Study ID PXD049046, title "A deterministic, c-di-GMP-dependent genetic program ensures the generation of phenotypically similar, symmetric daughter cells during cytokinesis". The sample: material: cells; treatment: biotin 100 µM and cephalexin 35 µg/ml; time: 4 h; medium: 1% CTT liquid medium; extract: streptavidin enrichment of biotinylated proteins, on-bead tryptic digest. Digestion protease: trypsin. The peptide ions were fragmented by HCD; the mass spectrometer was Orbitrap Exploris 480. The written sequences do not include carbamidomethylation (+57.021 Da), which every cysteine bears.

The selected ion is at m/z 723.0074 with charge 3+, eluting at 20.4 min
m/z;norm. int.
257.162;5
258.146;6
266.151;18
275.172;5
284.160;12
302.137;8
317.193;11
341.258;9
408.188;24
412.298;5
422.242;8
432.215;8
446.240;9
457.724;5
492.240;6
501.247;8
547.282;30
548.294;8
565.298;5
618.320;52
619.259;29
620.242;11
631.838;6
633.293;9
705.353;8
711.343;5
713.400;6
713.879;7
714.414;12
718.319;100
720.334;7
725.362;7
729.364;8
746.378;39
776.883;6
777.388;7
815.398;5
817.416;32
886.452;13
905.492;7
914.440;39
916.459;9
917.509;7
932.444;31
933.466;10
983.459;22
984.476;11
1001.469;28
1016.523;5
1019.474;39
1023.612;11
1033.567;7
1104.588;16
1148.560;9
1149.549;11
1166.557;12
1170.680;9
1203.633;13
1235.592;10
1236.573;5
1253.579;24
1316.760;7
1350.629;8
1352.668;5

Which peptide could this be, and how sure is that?
1. MRDTDVPVSFSDAQATEAAR (confident, 99%)

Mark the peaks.
- 317.193: y3
- 446.240: y4
- 547.282: y5
- 618.320: y6
- 746.378: y7
- 817.416: y8
- 932.444: y9
- 1019.474: y10
- 1166.557: y11
- 1253.579: y12
- 1352.668: y13
- 725.362: y14(2+)
- 619.259: b5
- 718.319: b6
- 408.188: b7(2+)
- 914.440: b8
- 457.724: b8(2+)
- 1001.469: b9
- 501.247: b9(2+)
- 1148.560: b10
- 1235.592: b11
- 729.364: y7-NH3
- 1236.573: y12-NH3
- 983.459: b9-H2O
- 492.240: b9-H2O(2+)
- 886.452: a8
- 266.151: internal PVS-H2O
- 284.160: internal PVS
- 302.137: internal ATE